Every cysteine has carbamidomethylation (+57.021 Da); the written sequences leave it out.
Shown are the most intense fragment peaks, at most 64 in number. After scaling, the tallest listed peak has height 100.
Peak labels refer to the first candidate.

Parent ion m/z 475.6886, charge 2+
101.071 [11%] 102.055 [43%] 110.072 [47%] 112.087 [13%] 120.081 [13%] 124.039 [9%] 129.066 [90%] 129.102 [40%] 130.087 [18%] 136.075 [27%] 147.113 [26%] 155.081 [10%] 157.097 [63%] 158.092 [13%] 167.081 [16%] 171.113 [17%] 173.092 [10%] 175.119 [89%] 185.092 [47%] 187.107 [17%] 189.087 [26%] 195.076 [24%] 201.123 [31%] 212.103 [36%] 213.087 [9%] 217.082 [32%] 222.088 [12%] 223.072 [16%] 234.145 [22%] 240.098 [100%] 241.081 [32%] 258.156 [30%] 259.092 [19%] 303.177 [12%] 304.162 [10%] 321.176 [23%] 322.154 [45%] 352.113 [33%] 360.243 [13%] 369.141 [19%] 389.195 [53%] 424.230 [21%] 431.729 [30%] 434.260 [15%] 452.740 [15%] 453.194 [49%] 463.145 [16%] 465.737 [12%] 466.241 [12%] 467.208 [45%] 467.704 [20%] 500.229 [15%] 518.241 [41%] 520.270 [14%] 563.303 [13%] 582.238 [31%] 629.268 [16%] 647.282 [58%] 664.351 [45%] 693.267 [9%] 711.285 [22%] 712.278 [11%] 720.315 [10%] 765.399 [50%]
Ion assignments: 175.119 is y1, 322.154 is y2, 453.194 is y3, 582.238 is y4, 711.285 is y5, 240.098 is b2, 369.141 is b3, 158.092 is y1-NH3, 258.156 is y2-CH4SO, 389.195 is y3-CH4SO, 518.241 is y4-CH4SO, 647.282 is y5-CH4SO, 693.267 is y5-H2O, 222.088 is b2-H2O, 223.072 is b2-NH3, 352.113 is b3-NH3, 212.103 is a2, 101.071 is immonium Q, 102.055 is immonium E, 112.087 is immonium R-NH3
Rank 1: [-17.0265]-QQEEMM[+15.9949]R
Reliability: strong, 90%
Also possible: [-17.0265]-QQEEM[+15.9949]MR - very weak, 10%
Mods: cyclisation to pyroglutamate on the N-terminus and oxidation on M6 | Intensity explained: 41% | Bond coverage: 5 of 6 | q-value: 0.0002 | Species: Mus musculus

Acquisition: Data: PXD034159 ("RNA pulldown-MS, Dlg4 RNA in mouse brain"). Derived from Mus musculus. Recorded for this sample: material: brain lysate; extract: RNA pulldown eluate (biotin elution). Digestion of the proteins employed trypsin. Instrument of acquisition: Q Exactive HF.